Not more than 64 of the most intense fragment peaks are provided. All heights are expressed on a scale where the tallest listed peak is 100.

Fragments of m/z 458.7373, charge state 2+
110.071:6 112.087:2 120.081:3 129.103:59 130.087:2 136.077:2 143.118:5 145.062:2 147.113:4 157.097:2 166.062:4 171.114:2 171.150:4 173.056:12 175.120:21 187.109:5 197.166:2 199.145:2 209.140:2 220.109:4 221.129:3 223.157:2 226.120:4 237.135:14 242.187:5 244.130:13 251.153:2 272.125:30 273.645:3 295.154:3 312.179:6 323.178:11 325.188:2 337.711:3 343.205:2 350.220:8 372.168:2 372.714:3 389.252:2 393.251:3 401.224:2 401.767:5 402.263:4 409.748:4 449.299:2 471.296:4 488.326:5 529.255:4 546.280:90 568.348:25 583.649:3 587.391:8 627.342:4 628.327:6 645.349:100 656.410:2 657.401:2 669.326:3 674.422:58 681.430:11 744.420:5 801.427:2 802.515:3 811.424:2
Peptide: DGVVSFHR
Match confidence: near certain, 99%
Molecular formula: C40H61N13O12
Intensity explained: 65%
Cleavages seen: 6 of 7
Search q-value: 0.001
Neutral mass: 915.460 Da
Stretches of unproven order: S5-F6
Fragment assignments:
y(1)+	175.120
y(2)+	312.179
y(4)+	546.280
y(4)++	273.645
y(5)+	645.349
y(5)++	323.178
y(6)+	744.420
y(6)++	372.714
y(7)++	401.224
b(2)+	173.056
b(3)+	272.125
y(2)-NH3+	295.154
y(4)-NH3+	529.255
y(5)-H2O+	627.342
y(5)-NH3+	628.327
a(2)+	145.062
a(3)+	244.130
internal GV-CO	129.103
internal GV	157.097
internal VV-CO	171.150
internal VS	187.109
internal VV	199.145
internal SFH	372.168
H immonium	110.071
R-NH3 immonium	112.087
F immonium	120.081

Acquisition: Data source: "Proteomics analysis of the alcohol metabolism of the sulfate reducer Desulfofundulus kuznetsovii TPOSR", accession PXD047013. organism=Desulfofundulus sp. TPOSR. Recorded for this sample: strain: TPOSR (DSM 110707); genome: GCF_011393055.1; material: cells; treatment: lactate (20 mM) as electron donor; time: mid-exponential phase. Digestion was done with trypsin. Mass spectrometer: Orbitrap Exploris 480. Fragmentation method: HCD.